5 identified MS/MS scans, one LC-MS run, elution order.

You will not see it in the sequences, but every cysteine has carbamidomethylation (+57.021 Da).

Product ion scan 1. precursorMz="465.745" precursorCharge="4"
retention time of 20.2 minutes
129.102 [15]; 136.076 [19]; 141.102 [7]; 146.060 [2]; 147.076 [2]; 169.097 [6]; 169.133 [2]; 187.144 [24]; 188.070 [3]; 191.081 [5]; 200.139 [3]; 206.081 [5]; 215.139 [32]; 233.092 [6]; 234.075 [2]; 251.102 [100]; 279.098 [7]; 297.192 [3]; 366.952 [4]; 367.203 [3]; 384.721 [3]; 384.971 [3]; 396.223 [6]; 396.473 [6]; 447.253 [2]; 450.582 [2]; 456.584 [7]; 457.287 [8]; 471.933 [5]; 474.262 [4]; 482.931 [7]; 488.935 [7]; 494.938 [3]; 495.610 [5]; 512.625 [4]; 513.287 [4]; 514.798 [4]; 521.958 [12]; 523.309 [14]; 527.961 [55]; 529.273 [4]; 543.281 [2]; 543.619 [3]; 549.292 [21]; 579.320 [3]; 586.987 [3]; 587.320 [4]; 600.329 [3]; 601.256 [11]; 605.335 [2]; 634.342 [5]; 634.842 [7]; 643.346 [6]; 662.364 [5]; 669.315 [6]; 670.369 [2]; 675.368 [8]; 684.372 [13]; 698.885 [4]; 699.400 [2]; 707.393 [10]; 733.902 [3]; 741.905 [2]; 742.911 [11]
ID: DYPAKQEDKGRAKGTPV
ID confidence: 0.99
Modified residues: none | Calculated monoisotopic mass: 1858.9537 Da | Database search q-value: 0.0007 | Source protein: Small ribosomal subunit protein mS34 (MRPS34, P82930)
What each peak is:
129.102 [15] <?>; 136.076 [19] <Y immonium>; 141.102 [7] <int. PA-CO>; 146.060 [2] <?>; 147.076 [2] <?>; 169.097 [6] <int. PA>; 169.133 [2] <?>; 187.144 [24] <?>; 188.070 [3] <?>; 191.081 [5] <?>; 200.139 [3] <int. AK>; 206.081 [5] <?>; 215.139 [32] <y2+>; 233.092 [6] <?>; 234.075 [2] <?>; 251.102 [100] <a2+>; 279.098 [7] <b2+>; 297.192 [3] <int. PAK>; 366.952 [4] <?>; 367.203 [3] <?>; 384.721 [3] <y8-NH3++>; 384.971 [3] <?>; 396.223 [6] <y15++++>; 396.473 [6] <y15++++ isotope>; 447.253 [2] <?>; 450.582 [2] <?>; 456.584 [7] <?>; 457.287 [8] <y9++>; 471.933 [5] <y13+++>; 474.262 [4] <?>; 482.931 [7] <?>; 488.935 [7] <?>; 494.938 [3] <?>; 495.610 [5] <y14+++>; 512.625 [4] <?>; 513.287 [4] <?>; 514.798 [4] <y10++>; 521.958 [12] <?>; 523.309 [14] <?>; 527.961 [55] <y15+++>; 529.273 [4] <?>; 543.281 [2] <?>; 543.619 [3] <?>; 549.292 [21] <?>; 579.320 [3] <y11++>; 586.987 [3] <?>; 587.320 [4] <?>; 600.329 [3] <?>; 601.256 [11] <?>; 605.335 [2] <?>; 634.342 [5] <y12-H2O++>; 634.842 [7] <y12-H2O++ isotope>; 643.346 [6] <y12++>; 662.364 [5] <?>; 669.315 [6] <int. PAKQED>; 670.369 [2] <?>; 675.368 [8] <?>; 684.372 [13] <?>; 698.885 [4] <y13-NH3++>; 699.400 [2] <?>; 707.393 [10] <y13++>; 733.902 [3] <y14-H2O++>; 741.905 [2] <?>; 742.911 [11] <y14++>

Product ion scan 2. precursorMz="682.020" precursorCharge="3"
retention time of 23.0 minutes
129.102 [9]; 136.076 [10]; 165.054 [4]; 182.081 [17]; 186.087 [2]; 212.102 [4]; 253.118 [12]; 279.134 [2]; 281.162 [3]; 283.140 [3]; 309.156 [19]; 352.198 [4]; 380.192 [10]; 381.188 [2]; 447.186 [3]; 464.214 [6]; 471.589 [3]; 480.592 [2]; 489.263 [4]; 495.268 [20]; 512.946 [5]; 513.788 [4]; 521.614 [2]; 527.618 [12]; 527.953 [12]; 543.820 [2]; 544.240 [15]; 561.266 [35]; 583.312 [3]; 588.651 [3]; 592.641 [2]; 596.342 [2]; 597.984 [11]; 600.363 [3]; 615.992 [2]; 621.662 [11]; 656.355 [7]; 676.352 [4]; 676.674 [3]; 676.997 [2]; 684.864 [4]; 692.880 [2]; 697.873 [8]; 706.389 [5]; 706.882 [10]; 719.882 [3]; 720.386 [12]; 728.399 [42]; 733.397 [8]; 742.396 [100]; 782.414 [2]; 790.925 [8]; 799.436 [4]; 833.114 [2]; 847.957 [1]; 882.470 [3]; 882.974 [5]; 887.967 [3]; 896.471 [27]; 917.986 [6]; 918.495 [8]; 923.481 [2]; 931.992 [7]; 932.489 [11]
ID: RVGPVSHHRVGETAPPNAY
ID confidence: 0.99
Modified residues: none | Calculated monoisotopic mass: 2043.0399 Da | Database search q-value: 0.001 | Source protein: Dolichyl-diphosphooligosaccharide--protein glycosyltransferase 48 kDa subunit (DDOST, P39656)
What each peak is:
129.102 [9] <?>; 136.076 [10] <Y immonium>; 165.054 [4] <?>; 182.081 [17] <y1+>; 186.087 [2] <int. NA>; 212.102 [4] <int. PN>; 253.118 [12] <y2+>; 279.134 [2] <?>; 281.162 [3] <?>; 283.140 [3] <int. PNA>; 309.156 [19] <int. PPN>; 352.198 [4] <?>; 380.192 [10] <int. APPN>; 381.188 [2] <?>; 447.186 [3] <y4-NH3+>; 464.214 [6] <y4+>; 471.589 [3] <?>; 480.592 [2] <?>; 489.263 [4] <?>; 495.268 [20] <?>; 512.946 [5] <?>; 513.788 [4] <b9++>; 521.614 [2] <?>; 527.618 [12] <?>; 527.953 [12] <?>; 543.820 [2] <?>; 544.240 [15] <y5-NH3+>; 561.266 [35] <y5+>; 583.312 [3] <?>; 588.651 [3] <?>; 592.641 [2] <?>; 596.342 [2] <?>; 597.984 [11] <?>; 600.363 [3] <?>; 615.992 [2] <?>; 621.662 [11] <?>; 656.355 [7] <b12++>; 676.352 [4] <?>; 676.674 [3] <?>; 676.997 [2] <?>; 684.864 [4] <?>; 692.880 [2] <?>; 697.873 [8] <b13-H2O++>; 706.389 [5] <?>; 706.882 [10] <b13++>; 719.882 [3] <?>; 720.386 [12] <?>; 728.399 [42] <?>; 733.397 [8] <?>; 742.396 [100] <b14++>; 782.414 [2] <b15-NH3++>; 790.925 [8] <b15++>; 799.436 [4] <?>; 833.114 [2] <?>; 847.957 [1] <?>; 882.470 [3] <?>; 882.974 [5] <?>; 887.967 [3] <?>; 896.471 [27] <b17++>; 917.986 [6] <?>; 918.495 [8] <?>; 923.481 [2] <b18-NH3++>; 931.992 [7] <b18++>; 932.489 [11] <b18++ isotope>

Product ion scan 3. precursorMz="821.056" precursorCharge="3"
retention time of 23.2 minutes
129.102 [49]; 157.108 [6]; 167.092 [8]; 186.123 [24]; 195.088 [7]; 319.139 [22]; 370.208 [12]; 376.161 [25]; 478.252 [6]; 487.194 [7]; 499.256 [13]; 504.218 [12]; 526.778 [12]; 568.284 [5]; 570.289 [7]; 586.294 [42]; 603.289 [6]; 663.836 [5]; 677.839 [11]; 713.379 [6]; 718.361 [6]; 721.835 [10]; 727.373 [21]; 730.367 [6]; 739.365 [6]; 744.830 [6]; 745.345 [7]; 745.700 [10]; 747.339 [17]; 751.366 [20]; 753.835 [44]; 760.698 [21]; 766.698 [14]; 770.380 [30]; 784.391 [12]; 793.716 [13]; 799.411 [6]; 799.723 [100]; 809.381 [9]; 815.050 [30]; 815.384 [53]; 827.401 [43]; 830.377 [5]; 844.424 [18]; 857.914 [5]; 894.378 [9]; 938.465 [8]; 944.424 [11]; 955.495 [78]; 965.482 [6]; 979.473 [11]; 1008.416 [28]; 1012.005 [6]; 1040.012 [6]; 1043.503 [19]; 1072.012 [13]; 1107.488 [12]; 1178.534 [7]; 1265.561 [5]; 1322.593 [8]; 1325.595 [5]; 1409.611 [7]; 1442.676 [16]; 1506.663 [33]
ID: RPSSASPSGKPSGSAVNM[Oxidation]GSVQGHY
ID confidence: 0.99
Modified residues: oxidation on M18 | Calculated monoisotopic mass: 2460.1452 Da | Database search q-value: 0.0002 | Source protein: Protein PRRC2B (PRRC2B, Q5JSZ5)
What each peak is:
129.102 [49] <?>; 157.108 [6] <?>; 167.092 [8] <int. GH-CO>; 186.123 [24] <int. GK>; 195.088 [7] <int. GH>; 319.139 [22] <y2+>; 370.208 [12] <int. PSGK>; 376.161 [25] <y3+>; 478.252 [6] <b10++>; 487.194 [7] <y4-NH3+>; 499.256 [13] <?>; 504.218 [12] <y4+>; 526.778 [12] <b11++>; 568.284 [5] <b6-H2O+>; 570.289 [7] <b12++>; 586.294 [42] <b6+>; 603.289 [6] <y5+>; 663.836 [5] <?>; 677.839 [11] <b15++>; 713.379 [6] <?>; 718.361 [6] <b16-H2O++>; 721.835 [10] <y15-CH4SO++>; 727.373 [21] <b16++>; 730.367 [6] <?>; 739.365 [6] <?>; 744.830 [6] <y15-H2O++>; 745.345 [7] <?>; 745.700 [10] <?>; 747.339 [17] <y7+>; 751.366 [20] <?>; 753.835 [44] <y15++>; 760.698 [21] <?>; 766.698 [14] <?>; 770.380 [30] <b8+>; 784.391 [12] <b17++>; 793.716 [13] <?>; 799.411 [6] <a9+>; 799.723 [100] <parent-CH4SO+++>; 809.381 [9] <?>; 815.050 [30] <parent-H2O+++>; 815.384 [53] <parent-NH3+++>; 827.401 [43] <b9+>; 830.377 [5] <y8-CH4SO+>; 844.424 [18] <?>; 857.914 [5] <b18++>; 894.378 [9] <y8+>; 938.465 [8] <b10-NH3+>; 944.424 [11] <y9-CH4SO+>; 955.495 [78] <b10+>; 965.482 [6] <?>; 979.473 [11] <b21++>; 1008.416 [28] <y9+>; 1012.005 [6] <?>; 1040.012 [6] <?>; 1043.503 [19] <b22++>; 1072.012 [13] <b23++>; 1107.488 [12] <y10+>; 1178.534 [7] <y11+>; 1265.561 [5] <y12+>; 1322.593 [8] <?>; 1325.595 [5] <?>; 1409.611 [7] <y14+>; 1442.676 [16] <?>; 1506.663 [33] <y15+>

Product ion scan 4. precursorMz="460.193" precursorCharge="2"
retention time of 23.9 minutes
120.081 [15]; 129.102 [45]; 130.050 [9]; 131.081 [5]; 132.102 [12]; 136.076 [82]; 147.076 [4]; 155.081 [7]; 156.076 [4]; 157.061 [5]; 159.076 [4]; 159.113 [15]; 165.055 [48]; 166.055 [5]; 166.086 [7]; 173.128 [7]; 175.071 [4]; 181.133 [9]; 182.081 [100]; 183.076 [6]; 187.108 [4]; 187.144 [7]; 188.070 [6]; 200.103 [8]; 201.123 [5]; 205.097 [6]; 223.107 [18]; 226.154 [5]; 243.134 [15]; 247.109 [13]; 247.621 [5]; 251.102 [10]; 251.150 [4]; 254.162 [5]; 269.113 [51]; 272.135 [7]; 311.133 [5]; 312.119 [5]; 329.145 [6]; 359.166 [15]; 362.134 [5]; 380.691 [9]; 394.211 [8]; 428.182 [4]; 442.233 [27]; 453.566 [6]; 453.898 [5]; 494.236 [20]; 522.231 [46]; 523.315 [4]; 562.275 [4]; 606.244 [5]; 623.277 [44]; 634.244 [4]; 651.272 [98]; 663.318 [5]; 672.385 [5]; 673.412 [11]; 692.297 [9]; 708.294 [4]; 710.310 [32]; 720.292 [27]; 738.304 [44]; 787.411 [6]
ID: RDSYESY
ID confidence: 0.98
Modified residues: none | Calculated monoisotopic mass: 918.3719 Da | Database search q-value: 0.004
What each peak is:
120.081 [15] <?>; 129.102 [45] <?>; 130.050 [9] <?>; 131.081 [5] <?>; 132.102 [12] <?>; 136.076 [82] <Y immonium>; 147.076 [4] <?>; 155.081 [7] <?>; 156.076 [4] <?>; 157.061 [5] <?>; 159.076 [4] <?>; 159.113 [15] <?>; 165.055 [48] <?>; 166.055 [5] <?>; 166.086 [7] <?>; 173.128 [7] <?>; 175.071 [4] <?>; 181.133 [9] <?>; 182.081 [100] <y1+>; 183.076 [6] <?>; 187.108 [4] <?>; 187.144 [7] <?>; 188.070 [6] <?>; 200.103 [8] <?>; 201.123 [5] <?>; 205.097 [6] <?>; 223.107 [18] <?>; 226.154 [5] <?>; 243.134 [15] <?>; 247.109 [13] <?>; 247.621 [5] <?>; 251.102 [10] <y2-H2O+>; 251.150 [4] <?>; 254.162 [5] <?>; 269.113 [51] <y2+>; 272.135 [7] <b2+>; 311.133 [5] <?>; 312.119 [5] <?>; 329.145 [6] <?>; 359.166 [15] <b3+>; 362.134 [5] <?>; 380.691 [9] <?>; 394.211 [8] <?>; 428.182 [4] <?>; 442.233 [27] <?>; 453.566 [6] <?>; 453.898 [5] <?>; 494.236 [20] <a4+>; 522.231 [46] <b4+>; 523.315 [4] <?>; 562.275 [4] <?>; 606.244 [5] <?>; 623.277 [44] <a5+>; 634.244 [4] <b5-NH3+>; 651.272 [98] <b5+>; 663.318 [5] <?>; 672.385 [5] <?>; 673.412 [11] <?>; 692.297 [9] <?>; 708.294 [4] <?>; 710.310 [32] <a6+>; 720.292 [27] <b6-H2O+>; 738.304 [44] <b6+>; 787.411 [6] <?>

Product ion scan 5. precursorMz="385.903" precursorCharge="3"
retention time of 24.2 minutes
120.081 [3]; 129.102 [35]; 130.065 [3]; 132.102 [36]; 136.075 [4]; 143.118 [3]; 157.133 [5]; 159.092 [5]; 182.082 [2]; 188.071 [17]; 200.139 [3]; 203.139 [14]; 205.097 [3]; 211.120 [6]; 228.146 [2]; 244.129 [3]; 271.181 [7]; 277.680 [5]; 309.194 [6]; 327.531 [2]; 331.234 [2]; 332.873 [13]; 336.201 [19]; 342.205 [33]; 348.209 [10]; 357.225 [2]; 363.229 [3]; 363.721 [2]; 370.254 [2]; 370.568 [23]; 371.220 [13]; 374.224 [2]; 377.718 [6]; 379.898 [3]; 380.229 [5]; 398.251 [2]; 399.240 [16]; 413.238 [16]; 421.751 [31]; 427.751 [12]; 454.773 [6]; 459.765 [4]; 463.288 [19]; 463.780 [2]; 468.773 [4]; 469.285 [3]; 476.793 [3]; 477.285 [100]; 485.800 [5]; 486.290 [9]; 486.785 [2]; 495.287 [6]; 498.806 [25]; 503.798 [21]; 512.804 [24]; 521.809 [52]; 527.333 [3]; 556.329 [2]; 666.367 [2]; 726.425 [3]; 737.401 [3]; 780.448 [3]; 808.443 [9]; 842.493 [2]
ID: ARGIREAAKAL
ID confidence: 0.99
Modified residues: none | Calculated monoisotopic mass: 1154.6884 Da | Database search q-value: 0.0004 | Source protein: Small ribosomal subunit protein eS12 (RPS12, P25398)
What each peak is:
120.081 [3] <?>; 129.102 [35] <?>; 130.065 [3] <?>; 132.102 [36] <y1+>; 136.075 [4] <?>; 143.118 [3] <?>; 157.133 [5] <?>; 159.092 [5] <?>; 182.082 [2] <?>; 188.071 [17] <?>; 200.139 [3] <int. AK>; 203.139 [14] <y2+>; 205.097 [3] <?>; 211.120 [6] <b2-NH3+>; 228.146 [2] <b2+>; 244.129 [3] <?>; 271.181 [7] <?>; 277.680 [5] <b5++>; 309.194 [6] <?>; 327.531 [2] <?>; 331.234 [2] <y3+>; 332.873 [13] <?>; 336.201 [19] <?>; 342.205 [33] <b6++>; 348.209 [10] <?>; 357.225 [2] <?>; 363.229 [3] <?>; 363.721 [2] <?>; 370.254 [2] <a4+>; 370.568 [23] <?>; 371.220 [13] <y7-NH3++>; 374.224 [2] <?>; 377.718 [6] <b7++>; 379.898 [3] <parent-H2O+++>; 380.229 [5] <parent-NH3+++>; 398.251 [2] <b4+>; 399.240 [16] <?>; 413.238 [16] <b8++>; 421.751 [31] <?>; 427.751 [12] <?>; 454.773 [6] <?>; 459.765 [4] <?>; 463.288 [19] <?>; 463.780 [2] <?>; 468.773 [4] <b9-NH3++>; 469.285 [3] <?>; 476.793 [3] <?>; 477.285 [100] <b9++>; 485.800 [5] <?>; 486.290 [9] <?>; 486.785 [2] <?>; 495.287 [6] <?>; 498.806 [25] <?>; 503.798 [21] <b10-H2O++>; 512.804 [24] <b10++>; 521.809 [52] <?>; 527.333 [3] <?>; 556.329 [2] <?>; 666.367 [2] <b6-NH3+>; 726.425 [3] <?>; 737.401 [3] <b7-NH3+>; 780.448 [3] <?>; 808.443 [9] <b8-NH3+>; 842.493 [2] <?>

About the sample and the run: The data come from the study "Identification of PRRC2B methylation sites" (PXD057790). The origin of the sample is Homo sapiens. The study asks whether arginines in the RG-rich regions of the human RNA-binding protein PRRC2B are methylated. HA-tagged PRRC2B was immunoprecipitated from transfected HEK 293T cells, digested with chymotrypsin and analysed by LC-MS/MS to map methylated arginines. Sample details: strain: HEK 293T; extract: chymotrypsin digest. The proteins were cleaved with chymotrypsin. For these measurements the instrument was Q Exactive and fragmentation was done by HCD.